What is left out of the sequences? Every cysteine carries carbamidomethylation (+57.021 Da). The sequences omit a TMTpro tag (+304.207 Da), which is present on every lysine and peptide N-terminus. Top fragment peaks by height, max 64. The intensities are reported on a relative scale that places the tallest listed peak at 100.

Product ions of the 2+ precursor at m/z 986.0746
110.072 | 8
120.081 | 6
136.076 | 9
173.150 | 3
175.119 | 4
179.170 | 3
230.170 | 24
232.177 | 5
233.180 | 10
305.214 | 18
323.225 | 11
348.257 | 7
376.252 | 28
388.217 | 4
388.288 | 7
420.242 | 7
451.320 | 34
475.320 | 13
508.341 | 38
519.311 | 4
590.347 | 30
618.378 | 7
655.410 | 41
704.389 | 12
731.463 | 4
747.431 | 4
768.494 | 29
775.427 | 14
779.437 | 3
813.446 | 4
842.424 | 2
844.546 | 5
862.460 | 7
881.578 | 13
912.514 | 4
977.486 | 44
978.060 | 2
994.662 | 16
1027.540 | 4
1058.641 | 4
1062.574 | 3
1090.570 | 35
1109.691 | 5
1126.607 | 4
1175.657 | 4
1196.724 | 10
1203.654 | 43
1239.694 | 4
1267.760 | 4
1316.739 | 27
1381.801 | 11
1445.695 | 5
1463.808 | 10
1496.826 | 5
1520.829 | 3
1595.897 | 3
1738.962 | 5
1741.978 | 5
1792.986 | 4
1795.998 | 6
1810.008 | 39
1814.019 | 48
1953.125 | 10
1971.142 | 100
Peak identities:
120.081  imm(F)
305.214  intact tag
348.257  a1
376.252  b1
451.320  y1
475.320  b2
508.341  y2
590.347  b3
655.410  y3
704.389  b4
747.431  a5
768.494  y4
775.427  b5
862.460  b6
881.578  y5
977.486  b7
994.662  y6
1062.574  a8
1090.570  b8
1109.691  y7
1175.657  a9
1196.724  y8
1203.654  b9
1267.760  y9
1316.739  b10
1381.801  y10
1463.808  b11
1496.826  y11
1520.829  b12
1595.897  y12
1971.142  precursor
Candidates:
1. AVDNASDLLLFGK: confident
Formula: C77[13C]14H149N17[15N]4O26 | Precursor error: +0.6 ppm | Explained intensity: 69% | Cleavages seen: 12 of 12 | Protein match: Sorting nexin-8 (SNX8, A0A9F2RBB0) | Taxon: Python bivittatus | Observed mass: 1970.135 Da | Residues the ladder does not order: none

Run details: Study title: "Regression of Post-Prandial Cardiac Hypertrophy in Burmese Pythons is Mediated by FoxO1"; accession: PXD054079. Taxon: Python bivittatus. Ventricle lysed in SDS buffer, reduced/alkylated, SP3 digestion with Lys-C/trypsin, TMTpro 16-plex labelling, high-pH reversed-phase fractionation into 12 fractions, nano C18 LC on Q Exactive HF-X, HCD MS2 data-dependent top-15. For digestion, trypsin was used. Measured on Q Exactive HF-X. These are deconvoluted peaks, so an ion of higher charge, the precursor included, can appear at its 1+ m/z.